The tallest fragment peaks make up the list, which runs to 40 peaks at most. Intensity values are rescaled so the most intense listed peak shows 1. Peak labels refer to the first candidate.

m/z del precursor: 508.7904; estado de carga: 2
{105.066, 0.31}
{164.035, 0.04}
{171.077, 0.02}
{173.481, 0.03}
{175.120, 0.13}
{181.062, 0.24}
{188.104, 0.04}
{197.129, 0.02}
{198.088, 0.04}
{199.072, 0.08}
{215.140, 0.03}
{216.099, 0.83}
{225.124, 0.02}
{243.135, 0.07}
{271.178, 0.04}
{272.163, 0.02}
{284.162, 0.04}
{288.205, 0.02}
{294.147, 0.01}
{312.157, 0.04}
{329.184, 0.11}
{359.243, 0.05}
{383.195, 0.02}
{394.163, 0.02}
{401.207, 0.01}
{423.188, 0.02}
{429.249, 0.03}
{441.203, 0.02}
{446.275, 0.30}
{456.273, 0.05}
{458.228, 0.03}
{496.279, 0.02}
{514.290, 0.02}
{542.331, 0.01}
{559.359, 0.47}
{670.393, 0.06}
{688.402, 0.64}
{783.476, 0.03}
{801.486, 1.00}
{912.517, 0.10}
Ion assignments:
| m/z | ion |
|---|---|
| 175.120 | y1 |
| 288.205 | y2 |
| 359.243 | y3 |
| 446.275 | y4 |
| 559.359 | y5 |
| 688.402 | y6 |
| 801.486 | y7 |
| 216.099 | b2 |
| 329.184 | b3 |
| 458.228 | b4 |
| 271.178 | y2-NH3 |
| 429.249 | y4-NH3 |
| 542.331 | y5-NH3 |
| 670.393 | y6-H2O |
| 783.476 | y7-H2O |
| 912.517 | y8-NH3 |
| 456.273 | y8-H2O(2+) |
| 198.088 | b2-H2O |
| 199.072 | b2-NH3 |
| 312.157 | b3-NH3 |
| 441.203 | b4-NH3 |
| 188.104 | a2 |
| 215.140 | internal LE-CO |
| 225.124 | internal LE-H2O |
| 243.135 | internal LE |
| 272.163 | internal ISA |
| 401.207 | internal EISA |
Leading candidate: SQLEISAIR
Assignment confidence: 0.99
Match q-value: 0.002
Taxon: Mytilus edulis
Order not fixed by the main ion series: S1-Q2

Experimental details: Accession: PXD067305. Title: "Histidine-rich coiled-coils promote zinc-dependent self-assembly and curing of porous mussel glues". The biological material was derived from Mytilus edulis. Digestion enzyme: trypsin. The mass spectrometer used for acquisition was Orbitrap Fusion.